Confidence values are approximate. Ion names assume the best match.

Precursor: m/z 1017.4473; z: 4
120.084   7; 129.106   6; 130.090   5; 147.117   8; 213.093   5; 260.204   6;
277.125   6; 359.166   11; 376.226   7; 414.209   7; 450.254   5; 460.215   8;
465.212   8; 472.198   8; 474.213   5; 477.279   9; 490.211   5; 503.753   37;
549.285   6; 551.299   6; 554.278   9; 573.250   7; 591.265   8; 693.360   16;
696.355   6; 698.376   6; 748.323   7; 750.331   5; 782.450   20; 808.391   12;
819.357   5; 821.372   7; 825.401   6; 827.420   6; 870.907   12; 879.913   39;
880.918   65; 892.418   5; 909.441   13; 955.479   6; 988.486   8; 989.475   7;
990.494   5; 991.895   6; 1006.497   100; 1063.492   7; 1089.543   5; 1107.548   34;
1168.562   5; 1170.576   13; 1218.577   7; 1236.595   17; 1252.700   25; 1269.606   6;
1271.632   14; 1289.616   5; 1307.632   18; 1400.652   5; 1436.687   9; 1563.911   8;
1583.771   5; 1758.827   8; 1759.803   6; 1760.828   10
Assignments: y3 = 376.23
Call: EQFEKYQEQHSVMC[Carbamidomethyl]KIC[Carbamidomethyl]EQFEAETPTDSETTQK selected as M+1
Confidence: doubtful
Other candidates: DPAAMHTGSYGYNYNGMDLSVNRSSASSSHFGAVGESSR (doubtful); EQ[Deamidated]FEKYQEQHSVMC[Carbamidomethyl]KIC[Carbamidomethyl]EQFEAETPTDSETTQK (doubtful)
Observed mass: 4065.760 Da (M+1 peak)

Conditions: The sample was prepared from Homo sapiens. Precursor fragmentation: HCD.